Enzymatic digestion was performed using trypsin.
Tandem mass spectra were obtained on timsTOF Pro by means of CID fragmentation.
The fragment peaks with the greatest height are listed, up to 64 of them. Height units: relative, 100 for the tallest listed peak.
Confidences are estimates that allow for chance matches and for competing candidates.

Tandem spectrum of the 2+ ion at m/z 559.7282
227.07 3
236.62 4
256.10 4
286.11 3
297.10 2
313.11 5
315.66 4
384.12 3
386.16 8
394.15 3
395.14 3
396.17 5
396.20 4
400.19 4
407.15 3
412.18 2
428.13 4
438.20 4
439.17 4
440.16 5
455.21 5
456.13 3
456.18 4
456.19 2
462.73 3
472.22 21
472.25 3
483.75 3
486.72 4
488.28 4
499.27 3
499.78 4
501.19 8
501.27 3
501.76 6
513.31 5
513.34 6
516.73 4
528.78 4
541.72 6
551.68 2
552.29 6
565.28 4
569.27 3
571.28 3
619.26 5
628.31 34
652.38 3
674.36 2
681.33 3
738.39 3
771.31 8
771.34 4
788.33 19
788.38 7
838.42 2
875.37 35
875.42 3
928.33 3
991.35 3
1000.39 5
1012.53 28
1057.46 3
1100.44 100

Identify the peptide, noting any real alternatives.
QDSC[+57.0215]GVC[+57.0215]HR, 99%

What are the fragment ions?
{"875.37": "y7", "628.31": "y5", "472.22": "y3", "788.33": "y6", "386.16": "y6-17^2+", "771.31": "y6-17", "313.11": "b3-18", "227.07": "b2-17", "571.28": "y4"}

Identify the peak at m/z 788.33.
m/z: 788.33 | Ion: y6 | Description: the last 6 residues (CGVCHR), charge 1+

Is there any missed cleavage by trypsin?
It has none.